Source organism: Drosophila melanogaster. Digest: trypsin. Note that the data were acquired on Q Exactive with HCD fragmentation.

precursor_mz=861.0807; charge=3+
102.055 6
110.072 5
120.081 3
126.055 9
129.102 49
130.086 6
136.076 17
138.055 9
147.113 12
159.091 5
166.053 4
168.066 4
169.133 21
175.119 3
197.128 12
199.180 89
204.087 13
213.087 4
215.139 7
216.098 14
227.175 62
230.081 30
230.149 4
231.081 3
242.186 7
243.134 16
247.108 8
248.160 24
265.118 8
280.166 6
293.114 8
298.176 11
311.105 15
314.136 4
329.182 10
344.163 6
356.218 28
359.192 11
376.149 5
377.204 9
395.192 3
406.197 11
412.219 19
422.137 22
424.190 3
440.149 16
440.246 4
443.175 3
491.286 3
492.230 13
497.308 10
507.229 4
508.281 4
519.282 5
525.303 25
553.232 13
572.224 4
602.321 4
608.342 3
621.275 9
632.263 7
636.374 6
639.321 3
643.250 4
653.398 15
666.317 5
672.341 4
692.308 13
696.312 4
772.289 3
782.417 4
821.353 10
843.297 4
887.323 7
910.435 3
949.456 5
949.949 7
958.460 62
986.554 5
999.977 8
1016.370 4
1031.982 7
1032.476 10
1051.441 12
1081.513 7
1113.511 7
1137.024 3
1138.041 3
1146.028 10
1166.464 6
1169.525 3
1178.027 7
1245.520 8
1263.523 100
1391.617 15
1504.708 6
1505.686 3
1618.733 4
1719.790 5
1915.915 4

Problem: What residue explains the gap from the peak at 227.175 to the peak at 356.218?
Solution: Subtraction gives 129.043, which matches the residue mass of glutamate (E) (129.043).

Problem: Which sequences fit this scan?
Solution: ILEYM[+15.9949]PVTNLKPDTEEAEDETK [near certain]

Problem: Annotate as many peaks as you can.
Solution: 147.113 is y1 +K | 248.160 is y2 +T | 377.204 is y3 +E | 492.230 is y4 +D | 621.275 is y5 +E | 692.308 is y6 +A | 821.353 is y7 +E | 1051.441 is y9 +TE | 1166.464 is y10 +D | 1263.523 is y11 +P | 632.263 is y11^2 | 1391.617 is y12 +K | 696.312 is y12^2 | 1504.708 is y13 +L | 1618.733 is y14 +N | 1719.790 is y15 +T | 1915.915 is y17 +PV | 958.460 is y17^2 | 1031.982 is y18^2 +M[+15.9949] | 1113.511 is y19^2 +Y | 1178.027 is y20^2 +E | 227.175 is b2 +IL | 356.218 is b3 +E | 519.282 is b4 +Y | 666.317 is b5 +M[+15.9949] | 129.102 is y1-H2O | 130.086 is y1-NH3 | 230.149 is y2-H2O | 359.192 is y3-H2O | 1245.520 is y11-H2O | 949.456 is y17-H2O^2 | 949.949 is y17-NH3^2 | 999.977 is y18-CH4SO^2 | 1081.513 is y19-CH4SO^2 | 1146.028 is y20-CH4SO^2 | 1169.525 is y20-NH3^2 | 602.321 is b5-CH4SO | 199.180 is a2 | 491.286 is a4 | 169.133 is int PV-CO | 197.128 is int PV | 213.087 is int PD | 215.139 is int LE-CO | 216.098 is int TN | 242.186 is int LK | 243.134 is int LE | 265.118 is int EY-CO | 280.166 is int PVT-H2O | 293.114 is int EY | 298.176 is int PVT | 311.105 is int YM[+15.9949] | 314.136 is int PDT | 329.182 is int TNL | 344.163 is int M[+15.9949]PV | 406.197 is int LEY | 412.219 is int PVTN | 422.137 is int EYM[+15.9949]-H2O | 440.149 is int EYM[+15.9949] | 443.175 is int PDTE | 507.229 is int YM[+15.9949]PV | 525.303 is int PVTNL | 553.232 is int LEYM[+15.9949] | 572.224 is int PDTEE | 653.398 is int PVTNLK | 102.055 is immonium E | 136.076 is immonium Y | 1032.476 is y18^2+i